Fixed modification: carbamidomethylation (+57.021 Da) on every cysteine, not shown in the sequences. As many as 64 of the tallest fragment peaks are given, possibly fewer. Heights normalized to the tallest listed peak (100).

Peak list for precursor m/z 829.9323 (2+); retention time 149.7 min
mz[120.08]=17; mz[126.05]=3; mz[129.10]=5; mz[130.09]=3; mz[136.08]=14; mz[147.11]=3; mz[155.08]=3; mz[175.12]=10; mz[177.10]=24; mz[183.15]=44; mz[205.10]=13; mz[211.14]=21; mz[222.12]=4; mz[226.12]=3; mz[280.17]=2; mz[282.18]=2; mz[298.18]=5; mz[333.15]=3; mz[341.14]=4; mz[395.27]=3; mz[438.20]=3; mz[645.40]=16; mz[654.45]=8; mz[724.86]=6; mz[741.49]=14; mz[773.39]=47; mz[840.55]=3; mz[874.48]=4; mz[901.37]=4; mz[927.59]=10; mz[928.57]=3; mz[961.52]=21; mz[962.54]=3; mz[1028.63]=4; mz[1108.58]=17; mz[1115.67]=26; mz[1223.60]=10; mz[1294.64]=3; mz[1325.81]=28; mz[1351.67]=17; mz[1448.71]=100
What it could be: {"LPPGADFSNDLMLLR": "50%", "IPPGADFSNDLMLLR": "50%"}
Peak labels (first sequence): 175.12 (y1+), 645.40 (y5+), 874.48 (y7+), 961.52 (y8+), 1108.58 (y9+), 1223.60 (y10+), 1294.64 (y11+), 1351.67 (y12+), 1448.71 (y13+), 724.86 (y13++), 773.39 (y14++), 211.14 (b2+), 183.15 (a2+), 155.08 (internal-PG), 226.12 (internal-PGA), 341.14 (internal-PGAD), 438.20 (internal-PPGAD), 120.08 (immonium F)

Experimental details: Digestion protease: trypsin. Which instrument? Q Exactive Plus.